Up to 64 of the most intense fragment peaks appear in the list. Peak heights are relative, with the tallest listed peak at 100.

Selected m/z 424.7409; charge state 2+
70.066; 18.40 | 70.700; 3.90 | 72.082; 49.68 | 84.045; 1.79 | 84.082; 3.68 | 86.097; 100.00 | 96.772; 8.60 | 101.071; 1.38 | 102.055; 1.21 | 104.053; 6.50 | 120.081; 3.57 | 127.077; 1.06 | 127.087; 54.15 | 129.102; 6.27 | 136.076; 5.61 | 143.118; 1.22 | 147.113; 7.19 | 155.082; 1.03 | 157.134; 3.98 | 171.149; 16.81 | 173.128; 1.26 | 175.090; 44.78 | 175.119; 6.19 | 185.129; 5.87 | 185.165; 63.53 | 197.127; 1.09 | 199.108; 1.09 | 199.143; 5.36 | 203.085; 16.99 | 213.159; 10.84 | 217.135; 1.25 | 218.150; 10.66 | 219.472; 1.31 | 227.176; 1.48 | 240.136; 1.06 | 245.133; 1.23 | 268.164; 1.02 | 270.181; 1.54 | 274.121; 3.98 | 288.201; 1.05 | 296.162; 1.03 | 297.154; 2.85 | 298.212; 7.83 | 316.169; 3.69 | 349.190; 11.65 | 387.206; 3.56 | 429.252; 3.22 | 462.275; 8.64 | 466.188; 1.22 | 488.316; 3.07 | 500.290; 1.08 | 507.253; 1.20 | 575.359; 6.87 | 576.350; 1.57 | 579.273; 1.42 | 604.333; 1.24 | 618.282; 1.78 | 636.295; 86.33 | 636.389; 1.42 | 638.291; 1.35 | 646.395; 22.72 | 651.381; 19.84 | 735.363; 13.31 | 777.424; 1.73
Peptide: AMALLMAK, confident
PTMs: none
Molecular formula: C37H69N9O9S2
Calculated monoisotopic mass: 847.4660 Da
Share of listed intensity explained: 39%
Bond coverage: 6 of 7
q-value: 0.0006
Measured neutral mass: 847.467 Da
Order not fixed by the main ion series: A1-M2
Peak annotations:
70.066; 18.40 unassigned | 70.700; 3.90 unassigned | 72.082; 49.68 unassigned | 84.045; 1.79 unassigned | 84.082; 3.68 immonium K-NH3 | 86.097; 100.00 immonium L/I | 96.772; 8.60 unassigned | 101.071; 1.38 unassigned | 102.055; 1.21 unassigned | 104.053; 6.50 immonium M | 120.081; 3.57 unassigned | 127.077; 1.06 unassigned | 127.087; 54.15 unassigned | 129.102; 6.27 y1-H2O | 136.076; 5.61 unassigned | 143.118; 1.22 unassigned | 147.113; 7.19 y1 | 155.082; 1.03 unassigned | 157.134; 3.98 unassigned | 171.149; 16.81 unassigned | 173.128; 1.26 unassigned | 175.090; 44.78 a2 | 175.119; 6.19 unassigned | 185.129; 5.87 unassigned | 185.165; 63.53 unassigned | 197.127; 1.09 unassigned | 199.108; 1.09 unassigned | 199.143; 5.36 unassigned | 203.085; 16.99 b2 | 213.159; 10.84 unassigned | 217.135; 1.25 unassigned | 218.150; 10.66 y2 | 219.472; 1.31 unassigned | 227.176; 1.48 unassigned | 240.136; 1.06 unassigned | 245.133; 1.23 unassigned | 268.164; 1.02 unassigned | 270.181; 1.54 unassigned | 274.121; 3.98 b3 | 288.201; 1.05 unassigned | 296.162; 1.03 unassigned | 297.154; 2.85 unassigned | 298.212; 7.83 int(ALL) | 316.169; 3.69 int(MAL) | 349.190; 11.65 y3 | 387.206; 3.56 b4 | 429.252; 3.22 int(MALL) | 462.275; 8.64 y4 | 466.188; 1.22 unassigned | 488.316; 3.07 unassigned | 500.290; 1.08 b5 | 507.253; 1.20 unassigned | 575.359; 6.87 y5 | 576.350; 1.57 unassigned | 579.273; 1.42 unassigned | 604.333; 1.24 unassigned | 618.282; 1.78 unassigned | 636.295; 86.33 unassigned | 636.389; 1.42 unassigned | 638.291; 1.35 unassigned | 646.395; 22.72 y6 | 651.381; 19.84 unassigned | 735.363; 13.31 unassigned | 777.424; 1.73 unassigned

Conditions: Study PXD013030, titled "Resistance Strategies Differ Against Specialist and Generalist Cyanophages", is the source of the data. The study examines how naturally resistant marine Synechococcus cyanobacteria resist infection by specialist and generalist cyanophages, and whether resistance acts outside the cell (blocking entry) or inside it (arrest during infection). Proteomics was run on cyanobacterial cultures infected with cyanophages, plus an uninfected culture. Sample conditions: organism: Synechococcus; treatment: cyanophage infection. Protease used: trypsin. Setup: Q Exactive, HCD.